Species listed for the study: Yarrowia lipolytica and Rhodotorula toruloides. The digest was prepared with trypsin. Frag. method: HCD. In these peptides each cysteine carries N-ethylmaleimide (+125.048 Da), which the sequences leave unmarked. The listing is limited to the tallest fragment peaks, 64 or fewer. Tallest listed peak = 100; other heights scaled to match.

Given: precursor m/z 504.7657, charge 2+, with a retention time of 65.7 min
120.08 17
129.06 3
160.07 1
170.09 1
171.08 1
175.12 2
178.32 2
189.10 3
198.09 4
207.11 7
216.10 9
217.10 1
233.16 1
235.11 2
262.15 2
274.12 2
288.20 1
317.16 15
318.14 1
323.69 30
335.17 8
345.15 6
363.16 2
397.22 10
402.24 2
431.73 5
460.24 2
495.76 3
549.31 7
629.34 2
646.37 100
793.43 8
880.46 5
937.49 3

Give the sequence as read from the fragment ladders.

The precursor's neutral mass is 1007.517 Da, given m/z 504.7657 and charge 2+.

y ions, from the C-terminus, starting at water plus a proton (19.018):
y1 175.12: +156.10 = R
y2 288.20: +113.08 = L/I
y3 402.24: +114.04 = N
y4 549.31: +147.07 = F
y5 646.37: +97.06 = P
y6 793.43: +147.06 = F
y7 880.46: +87.03 = S
y8 937.49: +57.03 = G
Subtracting the last y ion from MH+: 71.03 = A

Start at 1.007 (a proton) and follow the b series from the N-terminus:
b 129.06: +128.05 = maybe Q, or A + G; order not shown
b 216.10: +87.04 = S
b 363.16: +147.06 = F

Answer: the peptide is AGSFPFNLR, with calculated mass 1007.519 Da. The steps do not tell L from I, so the letters chosen there are not shown by the ladders.

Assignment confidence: firm
Annotated peaks: 120.08 [Imm-F] | 129.06 [b2+] | 175.12 [y1+] | 198.09 [b3-H2O+] | 207.11 [int. SF-CO] | 216.10 [b3+] | 217.10 [int. SF-H2O] | 235.11 [int. SF] | 288.20 [y2+] | 323.69 [y5++] | 335.17 [a4+] | 345.15 [b4-H2O+] | 363.16 [b4+] | 397.22 [y6++] | 402.24 [y3+] | 431.73 [y7-H2O++] | 460.24 [y8-H2O++] | 495.76 [precursor-H2O++] | 549.31 [y4+] | 629.34 [y5-NH3+] | 646.37 [y5+] | 793.43 [y6+] | 880.46 [y7+] | 937.49 [y8+]